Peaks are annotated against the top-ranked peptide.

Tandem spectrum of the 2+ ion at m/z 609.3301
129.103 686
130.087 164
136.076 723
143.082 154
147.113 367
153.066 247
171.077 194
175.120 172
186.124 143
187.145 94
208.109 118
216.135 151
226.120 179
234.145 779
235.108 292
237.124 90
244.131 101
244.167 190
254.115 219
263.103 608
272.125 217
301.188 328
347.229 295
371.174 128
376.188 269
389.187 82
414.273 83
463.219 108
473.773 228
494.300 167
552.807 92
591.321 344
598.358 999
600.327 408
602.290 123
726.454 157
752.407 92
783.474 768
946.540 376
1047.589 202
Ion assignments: y1 at 147.113; y2 at 244.167; y3 at 301.188; y4 at 414.273; y6 at 598.358; y7 at 726.454; y8 at 783.474; y9 at 946.540; y9++ at 473.773; y10 at 1047.589; y11++ at 552.807; b2 at 171.077; b3 at 272.125; y1-H2O at 129.103; y1-NH3 at 130.087; b2-H2O at 153.066; b3-H2O at 254.115; b6-H2O at 602.290; a2 at 143.082; a3 at 244.131; precursor-H2O++ at 600.327; GK internal at 186.124; imm. Y at 136.076
Match: (ac)-AGTYGKPSIGPK - 85%
Modifications: acetylation on the N-terminus | Chemical formula: C55H88N14O17 | Matched intensity: 64% | Cleavages seen: 10 of 11 | From protein: Transgelin (732906, Q1HQ70)

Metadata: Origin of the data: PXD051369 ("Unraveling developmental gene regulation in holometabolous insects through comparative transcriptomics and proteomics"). Sample source (organism): Bombyx mori. Experimental condition: material: whole animal; time: pupa, day 3 post-pupation; stage: pupa. Proteins were digested with trypsin. Acquisition: HCD on Orbitrap Exploris 480.